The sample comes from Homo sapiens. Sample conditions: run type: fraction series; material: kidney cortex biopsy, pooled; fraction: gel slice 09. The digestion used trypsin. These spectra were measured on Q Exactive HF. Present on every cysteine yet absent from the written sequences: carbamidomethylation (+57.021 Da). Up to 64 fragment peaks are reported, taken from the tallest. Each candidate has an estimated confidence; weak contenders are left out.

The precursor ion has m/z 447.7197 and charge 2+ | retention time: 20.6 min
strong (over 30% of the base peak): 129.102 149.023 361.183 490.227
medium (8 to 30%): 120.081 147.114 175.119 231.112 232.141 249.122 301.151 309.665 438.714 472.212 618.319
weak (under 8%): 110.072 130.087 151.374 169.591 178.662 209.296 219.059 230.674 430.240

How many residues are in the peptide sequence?
Length: 7 residues.

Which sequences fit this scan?
EFKEEGR
Confidence in the match: near certain, 99%

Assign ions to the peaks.
m/z 120.08: imm. F
m/z 175.12: y1
m/z 232.14: y2
m/z 249.12: a2
m/z 301.15: y5-17(2+)
m/z 309.67: y5(2+)
m/z 361.18: y3
m/z 438.71: precursor-18(2+)
m/z 472.21: y4-18
m/z 490.23: y4
m/z 618.32: y5

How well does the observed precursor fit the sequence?
theoretical_mz=447.7194; error=+0.6 ppm.

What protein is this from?
Coiled-coil domain-containing protein 93 (CCDC93, Q567U6), residues 611 to 617.

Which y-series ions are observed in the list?
y1, y2, y3, y4 and y5.

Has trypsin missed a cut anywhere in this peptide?
Yes, 1: after K3.